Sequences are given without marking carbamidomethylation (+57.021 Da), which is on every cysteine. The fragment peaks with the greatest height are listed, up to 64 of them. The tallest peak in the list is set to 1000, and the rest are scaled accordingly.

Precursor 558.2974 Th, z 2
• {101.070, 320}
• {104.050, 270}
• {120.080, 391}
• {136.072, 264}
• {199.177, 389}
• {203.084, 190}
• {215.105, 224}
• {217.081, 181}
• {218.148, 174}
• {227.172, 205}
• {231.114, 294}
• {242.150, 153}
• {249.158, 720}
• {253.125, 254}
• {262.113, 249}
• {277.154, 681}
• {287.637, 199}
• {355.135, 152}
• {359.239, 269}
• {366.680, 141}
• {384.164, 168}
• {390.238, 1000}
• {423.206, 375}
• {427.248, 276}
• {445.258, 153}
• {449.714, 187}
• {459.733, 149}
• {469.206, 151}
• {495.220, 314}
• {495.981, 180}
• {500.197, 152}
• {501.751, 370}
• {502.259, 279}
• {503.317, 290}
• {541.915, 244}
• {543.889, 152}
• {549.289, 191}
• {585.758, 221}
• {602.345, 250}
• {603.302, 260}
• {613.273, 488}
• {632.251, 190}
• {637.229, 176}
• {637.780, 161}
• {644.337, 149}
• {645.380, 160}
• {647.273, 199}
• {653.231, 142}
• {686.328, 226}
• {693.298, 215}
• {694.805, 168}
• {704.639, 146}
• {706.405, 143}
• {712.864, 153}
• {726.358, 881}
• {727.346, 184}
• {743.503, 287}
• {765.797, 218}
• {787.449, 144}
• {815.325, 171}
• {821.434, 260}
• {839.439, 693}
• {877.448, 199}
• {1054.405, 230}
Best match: LYLLTQMPH
Confidence: 99%
PTMs: none
Elemental formula: C52H82N12O13S
Precursor mass error: -3.8 ppm
Bond coverage: 6 of 8
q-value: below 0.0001
Protein's organism: Homo sapiens
Neutral mass: 1114.580 Da
Ions assigned: 101.070 -> imm(Q); 104.050 -> imm(M); 249.158 -> a2; 253.125 -> y2; 277.154 -> b2; 384.164 -> y3; 390.238 -> b3; 501.751 -> y8^2; 503.317 -> b4; 549.289 -> precursor-H2O^2; 613.273 -> y5; 726.358 -> y6; 821.434 -> y7-H2O; 839.439 -> y7

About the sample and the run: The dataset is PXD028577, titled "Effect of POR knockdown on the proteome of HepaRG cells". The sample was taken from Homo sapiens. The sample: strain: HepaRG; material: differentiated HepaRG cells; genotype: vector control. The proteins had been digested by trypsin. Instrument for these spectra: 6550 iFunnel Q-TOF LC/MS.